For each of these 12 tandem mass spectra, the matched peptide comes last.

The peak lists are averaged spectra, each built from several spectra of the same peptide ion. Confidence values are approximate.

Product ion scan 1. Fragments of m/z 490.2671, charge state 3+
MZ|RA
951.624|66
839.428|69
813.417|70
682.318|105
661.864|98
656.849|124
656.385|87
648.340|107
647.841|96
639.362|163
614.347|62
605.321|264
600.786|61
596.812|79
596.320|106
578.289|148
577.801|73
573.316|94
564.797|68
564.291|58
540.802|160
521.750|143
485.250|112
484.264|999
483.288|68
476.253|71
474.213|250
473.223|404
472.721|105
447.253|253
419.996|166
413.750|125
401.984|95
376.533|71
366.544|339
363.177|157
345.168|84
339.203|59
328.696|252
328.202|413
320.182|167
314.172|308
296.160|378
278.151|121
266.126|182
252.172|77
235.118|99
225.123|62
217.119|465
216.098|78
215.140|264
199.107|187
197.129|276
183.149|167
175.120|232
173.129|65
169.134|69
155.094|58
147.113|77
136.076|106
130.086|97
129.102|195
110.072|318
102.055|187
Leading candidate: ELEDRGIPVRER
Estimated confidence: fairly confident, 90%
Matched intensity: 39%
Peak identities: 102.055 is a1, 175.120 is y1, 215.140 is a2, 225.123 is b2-18, 320.182 is y5-17^2+, 328.696 is y5^2+, 366.544 is y9^3+, 413.750 is y7^2+, 447.253 is y11^3+, 483.288 is y8-17^2+, 484.264 is precursor-18^3+, 540.802 is y9-17^2+, 605.321 is y10-17^2+, 639.362 is y5-17, 647.841 is b11^2+, 648.340 is b11^2+ isotope, 656.385 is y5, 661.864 is y11-17^2+, 682.318 is b6-18, 813.417 is b7

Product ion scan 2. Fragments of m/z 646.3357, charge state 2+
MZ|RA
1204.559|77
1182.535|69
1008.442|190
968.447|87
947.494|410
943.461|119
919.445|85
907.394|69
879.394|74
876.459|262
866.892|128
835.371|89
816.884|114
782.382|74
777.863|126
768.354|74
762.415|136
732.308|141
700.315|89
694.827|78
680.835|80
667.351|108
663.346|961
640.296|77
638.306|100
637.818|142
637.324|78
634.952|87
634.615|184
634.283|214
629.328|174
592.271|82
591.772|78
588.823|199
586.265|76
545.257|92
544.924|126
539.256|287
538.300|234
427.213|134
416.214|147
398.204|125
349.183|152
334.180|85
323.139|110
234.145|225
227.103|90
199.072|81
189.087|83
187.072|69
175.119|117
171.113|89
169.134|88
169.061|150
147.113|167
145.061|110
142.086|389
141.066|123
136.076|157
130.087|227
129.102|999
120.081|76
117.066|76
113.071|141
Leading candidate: DTKANVPGGASFK
Estimated confidence: confident, 99%
Matched intensity: 44%
Peak identities: 120.081 is imm F, 129.102 is y1-18, 130.087 is y1-17, 147.113 is y1, 189.087 is a2, 199.072 is b2-18, 398.204 is b4-18, 416.214 is b4, 538.300 is y11^2+, 588.823 is y12^2+, 629.328 is b6, 637.818 is precursor-17^2+, 663.346 is y7, 762.415 is y8, 876.459 is y9, 947.494 is y10

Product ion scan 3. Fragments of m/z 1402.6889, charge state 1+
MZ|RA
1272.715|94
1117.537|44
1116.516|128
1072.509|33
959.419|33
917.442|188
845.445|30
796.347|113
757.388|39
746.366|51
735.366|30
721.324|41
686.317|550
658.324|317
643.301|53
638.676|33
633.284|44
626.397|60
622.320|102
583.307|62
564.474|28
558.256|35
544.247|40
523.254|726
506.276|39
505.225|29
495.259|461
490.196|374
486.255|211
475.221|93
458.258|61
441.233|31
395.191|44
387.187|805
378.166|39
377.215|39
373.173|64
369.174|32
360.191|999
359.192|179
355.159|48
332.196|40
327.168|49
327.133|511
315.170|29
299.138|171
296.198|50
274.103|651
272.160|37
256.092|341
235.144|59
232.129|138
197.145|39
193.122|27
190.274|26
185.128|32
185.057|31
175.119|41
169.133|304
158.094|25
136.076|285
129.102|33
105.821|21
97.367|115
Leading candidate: DSAIVPVYYYVN
Estimated confidence: confident, 99%
Matched intensity: 58%
Peak identities: 136.076 is imm Y, 232.129 is y2, 272.160 is SAI internal, 274.103 is b3, 296.198 is VPV internal, 359.192 is a4, 360.191 is PVY internal, 387.187 is b4, 395.191 is y3, 458.258 is a5, 486.255 is b5, 490.196 is YYY internal, 523.254 is PVYY internal, 558.256 is y4, 583.307 is b6, 686.317 is PVYYY internal, 721.324 is y5, 845.445 is b8, 917.442 is y7

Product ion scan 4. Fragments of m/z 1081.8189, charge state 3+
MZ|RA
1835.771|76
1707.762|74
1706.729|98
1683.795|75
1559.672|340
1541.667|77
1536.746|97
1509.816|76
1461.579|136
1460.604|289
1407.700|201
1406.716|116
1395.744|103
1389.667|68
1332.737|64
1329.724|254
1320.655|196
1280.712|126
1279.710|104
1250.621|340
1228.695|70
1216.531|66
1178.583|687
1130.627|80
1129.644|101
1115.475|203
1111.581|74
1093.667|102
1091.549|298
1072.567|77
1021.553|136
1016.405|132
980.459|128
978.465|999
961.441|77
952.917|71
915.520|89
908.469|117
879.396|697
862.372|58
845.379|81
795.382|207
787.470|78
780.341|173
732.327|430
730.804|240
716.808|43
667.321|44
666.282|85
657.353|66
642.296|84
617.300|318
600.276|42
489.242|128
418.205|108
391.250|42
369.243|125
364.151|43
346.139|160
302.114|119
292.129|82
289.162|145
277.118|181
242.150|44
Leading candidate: EFDLHGGMEVTDEVFESAASIVFDQ(deam)AENR
Estimated confidence: fairly confident, 95%
Matched intensity: 30%
Peak identities: 277.118 is b2, 289.162 is y2, 364.151 is a3, 418.205 is y3, 489.242 is y4, 600.276 is y5-18, 617.300 is y11-17^2+, 642.296 is b5, 666.282 is b12^2+, 730.804 is b13^2+, 780.341 is b14^2+, 862.372 is y7-18, 952.917 is b17-18^2+, 961.441 is y8-18, 1016.405 is b9, 1115.475 is b10, 1216.531 is b11, 1460.604 is b13, 1541.667 is b14-18, 1559.672 is b14, 1706.729 is b15, 1835.771 is b16

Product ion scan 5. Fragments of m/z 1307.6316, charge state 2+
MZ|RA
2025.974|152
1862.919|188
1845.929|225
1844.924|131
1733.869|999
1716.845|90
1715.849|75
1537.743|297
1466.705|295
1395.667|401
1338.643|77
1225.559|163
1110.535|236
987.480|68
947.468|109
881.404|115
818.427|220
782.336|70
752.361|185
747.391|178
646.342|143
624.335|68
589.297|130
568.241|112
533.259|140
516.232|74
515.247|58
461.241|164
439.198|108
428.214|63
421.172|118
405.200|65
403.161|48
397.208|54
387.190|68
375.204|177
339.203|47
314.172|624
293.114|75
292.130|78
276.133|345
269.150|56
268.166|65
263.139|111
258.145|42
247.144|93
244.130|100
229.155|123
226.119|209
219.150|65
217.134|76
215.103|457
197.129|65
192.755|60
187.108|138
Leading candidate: DVVFQYEPVAAGLDYEATLQEEK
Estimated confidence: confident, 99%
Matched intensity: 84%
Peak identities: 187.108 is a2, 197.129 is PV internal, 215.103 is b2, 219.150 is VF-28 internal, 247.144 is VF internal, 258.145 is y2-18, 268.166 is PVA internal, 276.133 is FQ internal, 292.130 is QY internal, 293.114 is YE internal, 314.172 is b3, 339.203 is PVAA internal, 375.204 is VFQ internal, 387.190 is y3-18, 397.208 is EPVA internal, 403.161 is QYE-18 internal, 405.200 is y3, 421.172 is QYE internal, 439.198 is FQY internal, 461.241 is b4, 515.247 is y4-18, 516.232 is y4-17, 533.259 is y4, 568.241 is FQYE internal, 589.297 is b5, 646.342 is y5, 747.391 is y6, 752.361 is b6, 818.427 is y7, 881.404 is b7, 947.468 is y8, 1110.535 is y9, 1225.559 is y10, 1338.643 is y11, 1395.667 is y12, 1466.705 is y13, 1537.743 is y14, 1715.849 is y16-18, 1716.845 is y16-17, 1733.869 is y16, 1862.919 is y17, 2025.974 is y18

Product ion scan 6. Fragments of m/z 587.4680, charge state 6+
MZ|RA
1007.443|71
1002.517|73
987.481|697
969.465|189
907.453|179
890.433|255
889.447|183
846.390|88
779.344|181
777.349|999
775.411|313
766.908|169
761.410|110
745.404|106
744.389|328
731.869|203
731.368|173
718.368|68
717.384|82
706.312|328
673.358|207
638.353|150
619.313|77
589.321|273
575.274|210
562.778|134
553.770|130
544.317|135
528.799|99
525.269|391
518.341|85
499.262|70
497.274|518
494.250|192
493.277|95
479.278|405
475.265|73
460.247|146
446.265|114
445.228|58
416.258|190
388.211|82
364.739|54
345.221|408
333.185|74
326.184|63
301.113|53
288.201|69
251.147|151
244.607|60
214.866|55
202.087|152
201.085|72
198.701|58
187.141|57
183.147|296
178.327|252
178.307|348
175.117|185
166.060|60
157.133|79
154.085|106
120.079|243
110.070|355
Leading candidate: ELPEGVEMVMPGDNIKMVVTLIHPIAMDDGLR
Estimated confidence: fairly confident, 90%
Matched intensity: 38%
Peak identities: 110.070 is imm H, 175.117 is y1, 288.201 is y2, 345.221 is y3, 460.247 is y4, 494.250 is y9^2+, 553.770 is y10-18^2+, 562.778 is y10^2+, 575.274 is y5, 619.313 is y11^2+, 706.312 is y6, 766.908 is y14-18^2+, 777.349 is y7, 890.433 is y8, 969.465 is y9-18, 987.481 is y9

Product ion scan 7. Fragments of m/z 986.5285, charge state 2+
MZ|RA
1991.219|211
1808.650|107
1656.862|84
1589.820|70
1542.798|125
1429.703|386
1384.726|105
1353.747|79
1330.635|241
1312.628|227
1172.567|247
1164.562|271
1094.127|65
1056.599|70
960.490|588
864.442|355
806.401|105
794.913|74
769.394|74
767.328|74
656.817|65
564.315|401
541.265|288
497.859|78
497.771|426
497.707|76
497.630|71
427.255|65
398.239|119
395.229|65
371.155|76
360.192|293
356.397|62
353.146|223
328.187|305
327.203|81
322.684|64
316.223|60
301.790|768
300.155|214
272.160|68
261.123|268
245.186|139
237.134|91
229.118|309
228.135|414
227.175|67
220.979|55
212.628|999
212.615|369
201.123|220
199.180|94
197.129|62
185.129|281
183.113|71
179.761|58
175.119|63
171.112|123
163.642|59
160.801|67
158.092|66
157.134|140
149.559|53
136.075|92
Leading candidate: DLVVHPGAGNPDGTVLNALL
Estimated confidence: confident, 99%
Matched intensity: 35%
Peak identities: 201.123 is a2, 227.175 is y2-18, 229.118 is b2, 245.186 is y2, 316.223 is y3, 327.203 is VLN internal, 328.187 is b3, 371.155 is PDGT internal, 398.239 is VLNA internal, 427.255 is b4, 564.315 is b5, 656.817 is b14-18^2+, 864.442 is b18^2+, 960.490 is b10, 1172.567 is b12, 1312.628 is b14-18, 1330.635 is b14, 1429.703 is b15, 1542.798 is b16

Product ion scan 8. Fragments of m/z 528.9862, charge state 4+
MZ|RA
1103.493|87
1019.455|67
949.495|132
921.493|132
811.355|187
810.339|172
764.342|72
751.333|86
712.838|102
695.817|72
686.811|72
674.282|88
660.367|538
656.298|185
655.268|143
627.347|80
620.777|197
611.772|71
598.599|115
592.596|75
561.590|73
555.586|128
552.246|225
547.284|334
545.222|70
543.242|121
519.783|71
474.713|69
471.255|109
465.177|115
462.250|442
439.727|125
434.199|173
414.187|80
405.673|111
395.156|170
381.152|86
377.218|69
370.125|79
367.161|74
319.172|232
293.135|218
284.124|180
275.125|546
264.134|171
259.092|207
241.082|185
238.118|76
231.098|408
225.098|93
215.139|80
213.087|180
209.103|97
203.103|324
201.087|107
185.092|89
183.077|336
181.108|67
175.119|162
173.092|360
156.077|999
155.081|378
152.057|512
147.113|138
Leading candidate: EATEEELAHGHVHGAHDHH
Estimated confidence: confident, 99%
Matched intensity: 40%
Peak identities: 156.077 is y1, 173.092 is a2, 183.077 is b2-18, 201.087 is b2, 225.098 is y6^3+, 275.125 is y2-18, 284.124 is b3-18, 293.135 is y2, 381.152 is GAHD internal, 405.673 is y7^2+, 414.187 is y11^3+, 543.242 is y10-18^2+, 545.222 is y4, 552.246 is y10^2+, 561.590 is y15^3+, 611.772 is y11-18^2+, 620.777 is y11^2+, 655.268 is y6-18, 656.298 is y12^2+, 712.838 is y13^2+, 810.339 is y7, 1103.493 is y10

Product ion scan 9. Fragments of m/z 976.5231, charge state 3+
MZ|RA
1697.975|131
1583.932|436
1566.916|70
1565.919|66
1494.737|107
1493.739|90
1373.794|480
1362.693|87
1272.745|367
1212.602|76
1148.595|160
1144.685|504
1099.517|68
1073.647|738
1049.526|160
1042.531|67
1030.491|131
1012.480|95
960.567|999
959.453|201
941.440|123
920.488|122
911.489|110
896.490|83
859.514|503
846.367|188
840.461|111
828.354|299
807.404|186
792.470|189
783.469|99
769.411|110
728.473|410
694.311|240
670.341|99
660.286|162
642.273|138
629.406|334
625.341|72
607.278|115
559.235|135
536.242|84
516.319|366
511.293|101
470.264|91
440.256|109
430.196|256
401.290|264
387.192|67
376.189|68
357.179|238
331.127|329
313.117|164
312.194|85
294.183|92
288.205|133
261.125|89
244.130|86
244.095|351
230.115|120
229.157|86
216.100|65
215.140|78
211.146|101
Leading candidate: DSQVETWIASLNPLTQALTMVLDLIR
Estimated confidence: confident, 99%
Matched intensity: 77%
Peak identities: 211.146 is PL internal, 215.140 is LT internal, 216.100 is SQ internal, 230.115 is TQ internal, 288.205 is y2, 294.183 is PLT-18 internal, 312.194 is PLT internal, 313.117 is b3-18, 331.127 is b3, 357.179 is QVE internal, 401.290 is y3, 430.196 is b4, 440.256 is PLTQ internal, 511.293 is PLTQA internal, 516.319 is y4, 559.235 is b5, 629.406 is y5, 642.273 is b6-18, 660.286 is b6, 728.473 is y6, 783.469 is y14-18^2+, 792.470 is y14^2+, 828.354 is b7-18, 846.367 is b7, 859.514 is y7, 941.440 is b8-18, 959.453 is b8, 960.567 is y8, 1012.480 is b9-18, 1030.491 is b9, 1073.647 is y9, 1099.517 is b10-18, 1144.685 is y10, 1212.602 is b11-18, 1272.745 is y11, 1373.794 is y12, 1565.919 is y14-18, 1566.916 is y14-17, 1583.932 is y14, 1697.975 is y15

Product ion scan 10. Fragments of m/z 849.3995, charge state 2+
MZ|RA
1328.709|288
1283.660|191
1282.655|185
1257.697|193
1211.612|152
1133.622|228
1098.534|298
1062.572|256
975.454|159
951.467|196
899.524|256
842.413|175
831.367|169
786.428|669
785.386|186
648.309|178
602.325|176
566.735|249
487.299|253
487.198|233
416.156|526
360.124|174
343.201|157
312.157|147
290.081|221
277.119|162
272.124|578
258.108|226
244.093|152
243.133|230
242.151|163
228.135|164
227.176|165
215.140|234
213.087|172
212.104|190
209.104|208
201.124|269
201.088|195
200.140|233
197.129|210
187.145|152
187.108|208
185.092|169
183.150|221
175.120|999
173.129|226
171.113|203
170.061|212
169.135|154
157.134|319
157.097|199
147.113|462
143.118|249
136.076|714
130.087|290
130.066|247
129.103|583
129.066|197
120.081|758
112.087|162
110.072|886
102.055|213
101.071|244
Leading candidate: DYHALFSFDDALAGR
Estimated confidence: confident, 99%
Matched intensity: 34%
Peak identities: 110.072 is imm H, 112.087 is imm R-17, 120.081 is imm F, 136.076 is imm Y, 175.120 is y1, 242.151 is LAG internal, 416.156 is b3, 487.198 is b4, 487.299 is y5, 602.325 is y6, 951.467 is y9, 1098.534 is y10, 1211.612 is y11, 1282.655 is y12, 1283.660 is y12 isotope

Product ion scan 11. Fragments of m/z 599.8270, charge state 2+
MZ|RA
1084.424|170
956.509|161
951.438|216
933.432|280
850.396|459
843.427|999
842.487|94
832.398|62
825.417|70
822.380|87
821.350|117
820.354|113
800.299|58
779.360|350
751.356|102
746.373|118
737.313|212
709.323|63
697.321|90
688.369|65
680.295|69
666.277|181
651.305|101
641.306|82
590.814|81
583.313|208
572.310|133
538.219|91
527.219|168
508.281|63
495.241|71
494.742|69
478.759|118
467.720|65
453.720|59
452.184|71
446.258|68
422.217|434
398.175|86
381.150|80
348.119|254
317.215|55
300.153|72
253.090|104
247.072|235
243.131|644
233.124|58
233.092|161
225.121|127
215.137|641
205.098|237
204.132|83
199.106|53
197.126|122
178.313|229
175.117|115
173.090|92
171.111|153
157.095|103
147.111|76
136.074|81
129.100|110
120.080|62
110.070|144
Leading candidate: ELLPYHELGK
Estimated confidence: confident, 99%
Matched intensity: 47%
Peak identities: 110.070 is imm H, 129.100 is y1-18, 136.074 is imm Y, 147.111 is y1, 171.111 is LG internal, 204.132 is y2, 215.137 is a2, 225.121 is b2-18, 243.131 is b2, 300.153 is ELG internal, 317.215 is y3, 398.175 is PYH internal, 422.217 is y7^2+, 446.258 is y4, 478.759 is y8^2+, 527.219 is PYHE internal, 583.313 is y5, 590.814 is precursor-18^2+, 697.321 is PYHELG internal, 746.373 is y6, 825.417 is y7-18, 843.427 is y7, 956.509 is y8

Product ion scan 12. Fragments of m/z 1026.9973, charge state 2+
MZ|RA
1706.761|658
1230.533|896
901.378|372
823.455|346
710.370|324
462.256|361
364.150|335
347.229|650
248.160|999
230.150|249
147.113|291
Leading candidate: EEHYRADTLDITFDVTK
Estimated confidence: fairly confident, 90%
Matched intensity: 100%
Peak identities: 147.113 is y1, 230.150 is y2-18, 248.160 is y2, 347.229 is y3, 364.150 is TFD internal, 462.256 is y4, 710.370 is y6, 823.455 is y7, 901.378 is b7, 1230.533 is b10, 1706.761 is b14

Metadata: Origin (species): Escherichia coli. Fragmentation | HCD.